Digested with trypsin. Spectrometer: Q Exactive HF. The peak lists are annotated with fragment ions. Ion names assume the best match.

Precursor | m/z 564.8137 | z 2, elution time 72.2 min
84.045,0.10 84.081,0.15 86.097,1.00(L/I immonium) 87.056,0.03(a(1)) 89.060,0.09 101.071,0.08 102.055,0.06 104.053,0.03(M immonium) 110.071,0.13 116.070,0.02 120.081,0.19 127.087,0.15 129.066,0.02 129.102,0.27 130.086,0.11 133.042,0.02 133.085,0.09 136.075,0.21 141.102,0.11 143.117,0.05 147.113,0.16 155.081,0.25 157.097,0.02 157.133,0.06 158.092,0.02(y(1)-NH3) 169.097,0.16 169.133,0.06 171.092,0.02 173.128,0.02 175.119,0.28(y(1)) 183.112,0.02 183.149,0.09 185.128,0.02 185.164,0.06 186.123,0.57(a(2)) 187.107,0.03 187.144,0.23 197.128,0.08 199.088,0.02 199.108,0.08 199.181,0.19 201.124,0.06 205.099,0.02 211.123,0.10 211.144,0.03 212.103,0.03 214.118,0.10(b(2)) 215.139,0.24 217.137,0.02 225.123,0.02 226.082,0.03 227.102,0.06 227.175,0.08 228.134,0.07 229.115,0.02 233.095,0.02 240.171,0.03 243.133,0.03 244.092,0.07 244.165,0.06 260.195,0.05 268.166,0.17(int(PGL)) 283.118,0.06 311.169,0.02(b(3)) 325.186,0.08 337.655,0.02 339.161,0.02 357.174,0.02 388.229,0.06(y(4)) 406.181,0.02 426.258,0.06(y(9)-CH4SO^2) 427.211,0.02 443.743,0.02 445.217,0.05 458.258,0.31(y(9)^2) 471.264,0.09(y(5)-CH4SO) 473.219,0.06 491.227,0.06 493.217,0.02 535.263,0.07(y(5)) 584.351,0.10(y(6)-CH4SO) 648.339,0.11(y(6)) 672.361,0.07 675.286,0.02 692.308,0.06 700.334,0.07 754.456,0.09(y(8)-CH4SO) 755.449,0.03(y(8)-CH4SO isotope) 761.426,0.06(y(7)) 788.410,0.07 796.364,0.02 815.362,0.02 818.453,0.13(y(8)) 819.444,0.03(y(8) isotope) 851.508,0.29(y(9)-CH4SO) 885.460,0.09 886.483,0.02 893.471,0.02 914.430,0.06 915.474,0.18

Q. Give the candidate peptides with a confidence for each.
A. NVPGLLM[Oxidation]AAAR (prob. 99%)

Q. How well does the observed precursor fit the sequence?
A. The m/z calculates to 564.8133, so the error is +0.6 ppm.

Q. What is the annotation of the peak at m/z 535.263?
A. What appears at m/z 535.263 is y(5), namely the last 5 residues (MAAAR), charge 1+.